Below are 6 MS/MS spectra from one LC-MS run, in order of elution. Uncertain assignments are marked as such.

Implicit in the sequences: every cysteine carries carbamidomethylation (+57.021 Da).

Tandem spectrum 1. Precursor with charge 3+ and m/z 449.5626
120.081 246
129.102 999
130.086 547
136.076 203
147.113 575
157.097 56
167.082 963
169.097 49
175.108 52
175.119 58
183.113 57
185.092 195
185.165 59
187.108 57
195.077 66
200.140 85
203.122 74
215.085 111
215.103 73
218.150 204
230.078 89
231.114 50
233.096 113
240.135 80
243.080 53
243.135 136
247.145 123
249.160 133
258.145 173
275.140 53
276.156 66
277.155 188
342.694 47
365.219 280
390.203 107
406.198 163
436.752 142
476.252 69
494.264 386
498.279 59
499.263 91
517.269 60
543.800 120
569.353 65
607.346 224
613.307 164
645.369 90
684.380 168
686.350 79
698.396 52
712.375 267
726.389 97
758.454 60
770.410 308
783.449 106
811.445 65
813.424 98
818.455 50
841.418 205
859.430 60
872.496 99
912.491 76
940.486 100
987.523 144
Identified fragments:
147.113 → y1 +K
276.156 → y2 +E
645.369 → y5 +RNV
758.454 → y6 +I
872.496 → y7 +N
436.752 → y7(2+)
987.523 → y8 +D
494.264 → y8(2+)
543.800 → y9(2+) +V
129.102 → y1-H2O
130.086 → y1-NH3
258.145 → y2-H2O
243.080 → b2-H2O
233.096 → a2
498.279 → int(NIRN)
499.263 → int(DNIR)
Peptide matches: {"EMVDNIRNVEK": "99%"}
Formula: C55H95N17O20S; Backbone bonds with an ion: 7 of 10; Species: Fusobacterium nucleatum

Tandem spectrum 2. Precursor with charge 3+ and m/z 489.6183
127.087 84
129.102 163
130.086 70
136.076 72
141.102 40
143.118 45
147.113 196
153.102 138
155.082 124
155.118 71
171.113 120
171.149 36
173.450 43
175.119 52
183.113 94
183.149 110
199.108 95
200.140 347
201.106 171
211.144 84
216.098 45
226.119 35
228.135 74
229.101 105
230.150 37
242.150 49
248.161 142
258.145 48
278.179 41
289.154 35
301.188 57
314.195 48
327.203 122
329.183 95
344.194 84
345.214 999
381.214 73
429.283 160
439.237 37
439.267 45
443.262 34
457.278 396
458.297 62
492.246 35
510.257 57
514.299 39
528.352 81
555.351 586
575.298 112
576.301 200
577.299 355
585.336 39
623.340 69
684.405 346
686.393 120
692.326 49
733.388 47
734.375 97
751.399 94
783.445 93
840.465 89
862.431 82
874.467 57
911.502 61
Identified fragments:
147.113 → y1 +K
248.161 → y2 +T
345.214 → y3 +P
458.297 → y4 +L
555.351 → y5 +P
278.179 → y5(2+)
686.393 → y6 +M
783.445 → y7 +P
840.465 → y8 +G
911.502 → y9 +A
344.194 → b4
457.278 → b5 +I
314.195 → b7(2+) +VA
684.405 → b8 +G
129.102 → y1-H2O
130.086 → y1-NH3
230.150 → y2-H2O
327.203 → y3-H2O
199.108 → b2-NH3
439.267 → b5-H2O
429.283 → a5
127.087 → int(GP-CO)
143.118 → int(VA-CO)
155.082 → int(GP)
171.113 → int(VA)
183.149 → int(PL-CO)
201.106 → int(PM-CO)
211.144 → int(PL)
216.098 → int(SGA)
226.119 → int(AGP)
228.135 → int(VAG)
229.101 → int(PM)
242.150 → int(GAI)
329.183 → int(SGAI)
439.237 → int(PMPL)
Peptide matches: {"KSGAIVAGPMPLPTK": "99%"}
Formula: C66H115N17O18S; Backbone bonds with an ion: 11 of 14; Species: Fusobacterium nucleatum

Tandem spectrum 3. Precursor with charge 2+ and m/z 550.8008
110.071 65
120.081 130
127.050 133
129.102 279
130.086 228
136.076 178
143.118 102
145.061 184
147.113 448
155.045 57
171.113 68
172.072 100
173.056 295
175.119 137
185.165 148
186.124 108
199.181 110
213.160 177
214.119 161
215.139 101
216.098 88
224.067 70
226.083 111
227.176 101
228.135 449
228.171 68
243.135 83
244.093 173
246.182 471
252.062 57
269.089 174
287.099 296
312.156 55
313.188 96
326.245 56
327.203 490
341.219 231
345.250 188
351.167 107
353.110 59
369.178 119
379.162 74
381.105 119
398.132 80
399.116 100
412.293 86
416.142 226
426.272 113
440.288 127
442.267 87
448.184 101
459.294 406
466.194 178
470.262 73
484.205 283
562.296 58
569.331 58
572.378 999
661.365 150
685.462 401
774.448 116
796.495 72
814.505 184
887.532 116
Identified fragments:
147.113 → y1 +K
246.182 → y2 +V
345.250 → y3 +V
459.294 → y4 +N
572.378 → y5 +L
685.462 → y6 +I
814.505 → y7 +E
173.056 → b2 +DG
287.099 → b3 +N
416.142 → b4 +E
129.102 → y1-H2O
130.086 → y1-NH3
228.171 → y2-H2O
442.267 → y4-NH3
796.495 → y7-H2O
155.045 → b2-H2O
269.089 → b3-H2O
398.132 → b4-H2O
399.116 → b4-NH3
145.061 → a2
172.072 → int(GN)
186.124 → int(NV-CO)
199.181 → int(IL-CO)
214.119 → int(NV)
215.139 → int(EI-CO)
216.098 → int(NE-CO)
226.083 → int(NE-H2O)
227.176 → int(IL)
228.135 → int(LN)
243.135 → int(EI)
244.093 → int(NE)
313.188 → int(NVV)
327.203 → int(LNV)
341.219 → int(ILN)
426.272 → int(LNVV)
440.288 → int(ILNV)
470.262 → int(NEIL)
Peptide matches: {"DGNEILNVVK": "99%"}
Formula: C47H81N13O17; Backbone bonds with an ion: 8 of 9; Species: Fusobacterium nucleatum

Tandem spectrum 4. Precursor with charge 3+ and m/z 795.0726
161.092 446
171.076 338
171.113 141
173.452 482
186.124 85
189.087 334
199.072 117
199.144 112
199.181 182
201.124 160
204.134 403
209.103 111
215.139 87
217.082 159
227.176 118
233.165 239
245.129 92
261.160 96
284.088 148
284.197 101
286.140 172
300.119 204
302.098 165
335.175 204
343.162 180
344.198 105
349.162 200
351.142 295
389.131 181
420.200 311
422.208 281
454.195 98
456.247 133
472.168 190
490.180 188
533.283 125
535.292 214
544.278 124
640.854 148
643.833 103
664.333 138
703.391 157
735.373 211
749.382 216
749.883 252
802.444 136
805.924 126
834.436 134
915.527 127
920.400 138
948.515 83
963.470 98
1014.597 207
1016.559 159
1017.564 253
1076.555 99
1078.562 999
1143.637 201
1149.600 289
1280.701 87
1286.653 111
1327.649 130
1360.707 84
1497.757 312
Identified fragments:
204.134 → y2 +GK
335.175 → y3 +M
422.208 → y4 +S
535.292 → y5 +L
664.333 → y6 +E
735.373 → y7 +A
834.436 → y8 +V
1078.562 → y10 +PF
1149.600 → y11 +A
1286.653 → y12 +H
643.833 → y12(2+)
1497.757 → y14 +PN
749.382 → y14(2+)
805.924 → y15(2+) +L
189.087 → b2 +TS
490.180 → b5 +EGD
186.124 → y2-H2O
171.076 → b2-H2O
300.119 → b3-H2O
472.168 → b5-H2O
161.092 → a2
171.113 → int(IG)
199.072 → int(SE-H2O)
199.181 → int(IL-CO)
201.124 → int(LS)
209.103 → int(HA)
217.082 → int(SE)
227.176 → int(IL)
245.129 → int(PF)
284.088 → int(EGD-H2O)
284.197 → int(IGI)
286.140 → int(GDI)
302.098 → int(EGD)
343.162 → int(GDIG)
344.198 → int(PFV)
349.162 → int(PNH)
389.131 → int(SEGD)
420.200 → int(PNHA)
544.278 → int(PFVAE)
749.883 → y14(2+) isotope
Peptide matches: {"TSEGDIGILPNHAPFVAELSMGK": "99%"}
Formula: C105H167N27O34S; Backbone bonds with an ion: 14 of 22; Species: Fusobacterium nucleatum

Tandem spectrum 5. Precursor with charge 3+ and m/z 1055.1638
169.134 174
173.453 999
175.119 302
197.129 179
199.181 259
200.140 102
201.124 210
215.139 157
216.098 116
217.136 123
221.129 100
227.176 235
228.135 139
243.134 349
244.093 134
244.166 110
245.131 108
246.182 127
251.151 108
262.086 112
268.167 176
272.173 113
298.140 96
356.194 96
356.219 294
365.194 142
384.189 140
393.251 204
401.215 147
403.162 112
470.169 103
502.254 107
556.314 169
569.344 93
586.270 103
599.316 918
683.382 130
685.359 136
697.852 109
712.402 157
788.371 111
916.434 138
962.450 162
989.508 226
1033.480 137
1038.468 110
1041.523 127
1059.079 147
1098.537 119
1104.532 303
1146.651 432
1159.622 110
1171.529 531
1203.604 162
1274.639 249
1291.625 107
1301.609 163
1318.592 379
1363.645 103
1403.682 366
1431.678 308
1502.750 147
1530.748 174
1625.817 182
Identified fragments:
246.182 → y2 +VK
393.251 → y3 +F
197.129 → y3(2+)
556.314 → y4 +Y
685.359 → y5 +E
1041.523 → y8 +DQI
1301.609 → y10 +ME
569.344 → b5
683.382 → b6 +N
1171.529 → b10
586.270 → b10(2+)
1318.592 → b11 +F
1431.678 → b12 +L
1530.748 → b13 +V
1403.682 → a12
1502.750 → a13
Peptide matches: {"IREVANEEDDFLVANM[+15.9949]MEDQIEYFVK": "85%", "something else": "15%"}
Formula: C138H211N33O48S2; Backbone bonds with an ion: 12 of 25; Species: Fusobacterium nucleatum

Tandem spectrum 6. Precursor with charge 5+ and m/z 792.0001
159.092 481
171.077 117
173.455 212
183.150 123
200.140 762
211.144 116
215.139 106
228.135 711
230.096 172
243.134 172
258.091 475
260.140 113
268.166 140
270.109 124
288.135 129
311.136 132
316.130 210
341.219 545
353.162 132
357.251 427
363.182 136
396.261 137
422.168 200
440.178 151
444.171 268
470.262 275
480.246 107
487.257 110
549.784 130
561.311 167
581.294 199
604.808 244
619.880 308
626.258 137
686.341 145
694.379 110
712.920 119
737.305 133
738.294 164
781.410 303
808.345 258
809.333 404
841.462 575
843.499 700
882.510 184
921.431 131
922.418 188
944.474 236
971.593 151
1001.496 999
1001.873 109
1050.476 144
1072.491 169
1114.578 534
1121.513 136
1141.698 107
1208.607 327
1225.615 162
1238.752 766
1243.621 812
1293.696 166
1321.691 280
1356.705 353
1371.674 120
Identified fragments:
357.251 → y3 +PLK
843.499 → y7
971.593 → y8 +K
1141.698 → y10 +GL
1238.752 → y11 +P
619.880 → y11(2+)
712.920 → y12(2+) +W
841.462 → y14(2+) +PC
561.311 → y14(3+)
270.109 → b3-H2O
1072.491 → b18-H2O(2+)
268.166 → int(GIP)
396.261 → int(PGLK)
444.171 → int(PCW)
487.257 → int(PLFE)
159.092 → imm W
Peptide matches: {"EGTSTWEYPEEHRILFEGIPCWPGLKPLFEPLK": "60%", "something else": "40%"}
Likely co-fragmented peptide: NLIELGYSITDAFK, 2+, precursor 792.42. Ions: b2 228.135, b3 341.219, b4 470.262, y4 480.246, y5 581.294, y6 694.379, y7 781.410, y8 944.474, y9 1001.496, y10 1114.578, y11 1243.621, y12 1356.705

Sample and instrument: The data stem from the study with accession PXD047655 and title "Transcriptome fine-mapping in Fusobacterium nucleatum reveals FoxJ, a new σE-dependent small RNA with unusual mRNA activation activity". The sample was taken from Fusobacterium nucleatum subsp. nucleatum ATCC 23726. Recorded for this sample: strain: ATCC 23726; material: cells; genome: NZ_CP028109.1. The digestion used trypsin. Spectra from Orbitrap Fusion, fragmentation method HCD.